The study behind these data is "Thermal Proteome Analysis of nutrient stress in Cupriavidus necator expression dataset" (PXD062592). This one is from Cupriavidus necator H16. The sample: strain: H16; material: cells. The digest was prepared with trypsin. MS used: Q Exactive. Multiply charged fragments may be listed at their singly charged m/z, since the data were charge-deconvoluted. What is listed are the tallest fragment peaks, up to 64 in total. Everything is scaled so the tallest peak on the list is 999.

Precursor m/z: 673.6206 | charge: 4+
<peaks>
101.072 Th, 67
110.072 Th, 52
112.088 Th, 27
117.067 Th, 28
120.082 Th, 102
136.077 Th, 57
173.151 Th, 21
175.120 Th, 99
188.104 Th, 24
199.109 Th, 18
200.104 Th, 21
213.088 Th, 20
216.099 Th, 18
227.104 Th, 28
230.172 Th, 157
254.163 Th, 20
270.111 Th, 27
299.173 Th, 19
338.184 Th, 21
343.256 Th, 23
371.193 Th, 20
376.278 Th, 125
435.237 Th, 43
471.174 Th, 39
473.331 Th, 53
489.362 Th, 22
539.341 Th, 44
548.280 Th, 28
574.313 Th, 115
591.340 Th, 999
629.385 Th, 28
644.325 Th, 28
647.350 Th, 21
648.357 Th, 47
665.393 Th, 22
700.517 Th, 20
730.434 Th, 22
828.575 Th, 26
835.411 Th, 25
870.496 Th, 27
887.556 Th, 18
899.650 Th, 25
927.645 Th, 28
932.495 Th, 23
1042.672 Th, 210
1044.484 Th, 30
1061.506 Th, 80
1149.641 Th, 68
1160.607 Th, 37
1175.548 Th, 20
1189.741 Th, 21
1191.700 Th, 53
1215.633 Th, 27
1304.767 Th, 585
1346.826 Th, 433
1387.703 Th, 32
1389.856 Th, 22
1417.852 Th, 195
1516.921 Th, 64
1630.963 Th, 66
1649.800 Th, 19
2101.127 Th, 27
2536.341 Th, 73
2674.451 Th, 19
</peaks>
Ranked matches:
1. [TMT6plex]-LK[TMT6plex]AGVDFDLVNPEEDPRYR (0.99)
Theoretical neutral mass: 2690.4434 Da | Mass error: +3.7 ppm | Share of listed intensity explained: 67% | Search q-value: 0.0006 | Neutral mass: 2690.453 Da
Annotated peaks:
m/z 112.088: immonium R-NH3
m/z 120.082: immonium F
m/z 136.077: immonium Y
m/z 175.120: y1
m/z 199.109: int(PE-CO)
m/z 213.088: int(DP)
m/z 227.104: int(PE)
m/z 230.172: tag ion
m/z 254.163: int(PR)
m/z 338.184: y2
m/z 343.256: b1
m/z 471.174: int(PEED)
m/z 574.313: y4-NH3
m/z 591.340: y4
m/z 700.517: b2
m/z 828.575: b4
m/z 835.411: y6
m/z 899.650: a5
m/z 927.645: b5
m/z 1042.672: b6
m/z 1044.484: y8-NH3
m/z 1061.506: y8
m/z 1175.548: y9
m/z 1189.741: b7
m/z 1304.767: b8
m/z 1387.703: y11
m/z 1389.856: a9
m/z 1417.852: b9
m/z 1516.921: b10
m/z 1630.963: b11
m/z 1649.800: y13
m/z 2101.127: b15